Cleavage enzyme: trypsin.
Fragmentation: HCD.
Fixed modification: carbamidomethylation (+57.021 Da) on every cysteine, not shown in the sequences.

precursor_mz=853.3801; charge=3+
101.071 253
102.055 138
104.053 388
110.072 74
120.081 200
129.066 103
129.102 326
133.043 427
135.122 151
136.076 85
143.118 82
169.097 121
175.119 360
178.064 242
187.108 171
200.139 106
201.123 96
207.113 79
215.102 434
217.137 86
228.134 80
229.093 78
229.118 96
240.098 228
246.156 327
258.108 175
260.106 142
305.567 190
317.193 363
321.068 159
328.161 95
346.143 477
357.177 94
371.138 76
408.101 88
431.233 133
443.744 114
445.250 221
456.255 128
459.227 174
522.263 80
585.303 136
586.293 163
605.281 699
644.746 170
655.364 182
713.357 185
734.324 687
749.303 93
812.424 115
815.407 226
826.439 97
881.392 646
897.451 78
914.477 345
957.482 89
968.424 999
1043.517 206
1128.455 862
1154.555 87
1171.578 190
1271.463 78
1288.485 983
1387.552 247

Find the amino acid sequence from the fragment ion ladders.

A precursor at m/z 853.3801 with charge 3+ means a neutral mass of 2557.118 Da.

With water plus a proton (19.018) as the starting point, the y ladder from the C-terminus reads:
y1 175.119: +156.101 = R
y2 246.156: +71.037 = A
y3 317.193: +71.037 = A
y4 445.250: +128.057 = Q
y5 605.281: +160.031 = C(+57.02)
y6 734.324: +129.043 = E
y7 881.392: +147.068 = F
y8 968.424: +87.032 = S
y9 1128.455: +160.031 = C(+57.02)
y10 1288.485: +160.030 = C(+57.02)
y11 1387.552: +99.067 = V
Final y -> MH+: 1170.57 = an unread stretch

b series | from N-terminus | start H+ (1.007):
b2 215.102: +214.095 = maybe D + V; order not shown
b3 346.143: +131.041 = M
b4 459.227: +113.084 = L/I
b? 815.407: +356.180 = an unread stretch
b? 914.477: +99.070 = V
b? 1043.517: +129.040 = E
b? 1171.578: +128.061 = Q

That gives [214.095]ML[356.180]VEQVCCSFECQAAR; these steps do not settle the rest. Read L as L or I.

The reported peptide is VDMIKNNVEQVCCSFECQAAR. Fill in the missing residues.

Gap 214.095 -> VD (214.095)
Gap 356.180 -> KNN (356.181)
Calculated mass 2557.118 Da; observed 2557.118 Da.

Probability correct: 99%
What each peak is: 175.119: y1, 246.156: y2, 317.193: y3, 445.250: y4, 605.281: y5, 734.324: y6, 881.392: y7, 968.424: y8, 1128.455: y9, 1288.485: y10, 644.746: y10++, 1387.552: y11, 215.102: b2, 346.143: b3, 459.227: b4, 815.407: b7, 914.477: b8, 1043.517: b9, 522.263: b9++, 1171.578: b10, 586.293: b10++, 1271.463: y10-NH3, 749.303: y12-H2O++, 897.451: b8-NH3, 1154.555: b10-NH3, 187.108: a2, 431.233: a4, 200.139: int(QV-CO), 201.123: int(VE-CO), 228.134: int(QV), 229.093: int(NN), 229.118: int(VE), 240.098: int(EQ-H2O), 258.108: int(EQ), 260.106: int(VC), 321.068: int(CC), 328.161: int(NNV), 357.177: int(VEQ), 408.101: int(CCS), 456.255: int(KNNV), 101.071: immonium Q, 102.055: immonium E, 104.053: immonium M, 120.081: immonium F, 133.043: immonium C(cam)